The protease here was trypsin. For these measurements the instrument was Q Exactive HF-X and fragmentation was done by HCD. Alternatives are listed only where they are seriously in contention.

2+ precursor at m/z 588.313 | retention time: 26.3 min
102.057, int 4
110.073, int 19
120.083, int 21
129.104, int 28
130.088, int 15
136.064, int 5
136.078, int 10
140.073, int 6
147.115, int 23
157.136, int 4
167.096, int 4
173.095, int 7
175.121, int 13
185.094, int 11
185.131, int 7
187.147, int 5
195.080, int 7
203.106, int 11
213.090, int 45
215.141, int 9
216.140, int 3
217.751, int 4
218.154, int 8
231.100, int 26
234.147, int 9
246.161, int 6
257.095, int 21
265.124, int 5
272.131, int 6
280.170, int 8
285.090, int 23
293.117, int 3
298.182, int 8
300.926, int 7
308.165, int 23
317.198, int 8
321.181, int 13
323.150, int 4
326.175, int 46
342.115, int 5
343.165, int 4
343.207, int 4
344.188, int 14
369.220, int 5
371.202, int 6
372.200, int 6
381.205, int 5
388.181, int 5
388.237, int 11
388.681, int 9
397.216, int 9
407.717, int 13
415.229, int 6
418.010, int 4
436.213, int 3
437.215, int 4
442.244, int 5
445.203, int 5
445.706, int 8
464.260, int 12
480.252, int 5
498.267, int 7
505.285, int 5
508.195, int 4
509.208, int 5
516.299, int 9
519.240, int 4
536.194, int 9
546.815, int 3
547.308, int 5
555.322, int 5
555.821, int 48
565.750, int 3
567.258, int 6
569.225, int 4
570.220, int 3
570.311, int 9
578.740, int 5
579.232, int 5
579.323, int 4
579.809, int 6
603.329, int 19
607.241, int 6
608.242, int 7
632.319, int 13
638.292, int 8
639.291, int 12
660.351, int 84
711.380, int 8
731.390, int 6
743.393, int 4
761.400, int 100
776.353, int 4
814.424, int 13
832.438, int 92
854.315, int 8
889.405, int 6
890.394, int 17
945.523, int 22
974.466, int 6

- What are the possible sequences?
  1. ETIATGSQAAAR - 99%

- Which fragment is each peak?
  102.057 a1 | 157.136 int(IA-CO) | 173.095 int(AT) | 175.121 y1 | 185.131 int(IA) | 187.147 int(TI-CO) | 203.106 a2 | 213.090 b2-H2O | 215.141 int(TI) | 231.100 b2 | 246.161 y2 | 317.198 y3 | 326.175 b3-H2O | 344.188 b3 | 372.200 y8-H2O²⁺ | 381.205 y8²⁺ | 388.237 y4 | 397.216 b4-H2O | 407.717 y9-H2O²⁺ | 415.229 b4 | 464.260 y10-H2O²⁺ | 498.267 b5-H2O | 516.299 y5 | 603.329 y6 | 660.351 y7 | 743.393 y8-H2O | 761.400 y8 | 814.424 y9-H2O | 832.438 y9 | 945.523 y10